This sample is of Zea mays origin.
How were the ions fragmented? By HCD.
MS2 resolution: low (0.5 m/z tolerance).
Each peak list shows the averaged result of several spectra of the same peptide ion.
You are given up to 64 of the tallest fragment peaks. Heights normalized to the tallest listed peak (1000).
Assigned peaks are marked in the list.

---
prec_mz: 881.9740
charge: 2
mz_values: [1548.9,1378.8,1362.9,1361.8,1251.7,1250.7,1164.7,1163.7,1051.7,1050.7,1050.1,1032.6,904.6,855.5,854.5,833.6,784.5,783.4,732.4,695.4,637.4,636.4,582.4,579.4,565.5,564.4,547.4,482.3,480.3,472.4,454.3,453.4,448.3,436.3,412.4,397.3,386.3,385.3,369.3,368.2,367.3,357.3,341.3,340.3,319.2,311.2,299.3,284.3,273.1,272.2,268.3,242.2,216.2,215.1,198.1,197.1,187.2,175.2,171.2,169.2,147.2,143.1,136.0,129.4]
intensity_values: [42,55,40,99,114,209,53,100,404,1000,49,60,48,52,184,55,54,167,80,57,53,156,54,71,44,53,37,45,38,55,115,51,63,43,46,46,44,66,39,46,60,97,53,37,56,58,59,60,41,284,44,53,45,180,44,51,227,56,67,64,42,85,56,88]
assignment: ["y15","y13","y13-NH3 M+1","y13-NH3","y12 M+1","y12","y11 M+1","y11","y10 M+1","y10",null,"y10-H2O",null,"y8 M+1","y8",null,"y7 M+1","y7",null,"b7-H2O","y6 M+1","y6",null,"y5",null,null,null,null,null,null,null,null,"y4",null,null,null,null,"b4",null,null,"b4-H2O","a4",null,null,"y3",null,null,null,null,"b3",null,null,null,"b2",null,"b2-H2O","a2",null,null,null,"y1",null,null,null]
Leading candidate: TLGLQSLPVAFGMETAK (firm)
Molecular formula: C79H131N19O24S | Monoisotopic mass: 1761.9335 Da | Bonds covered: 13 of 16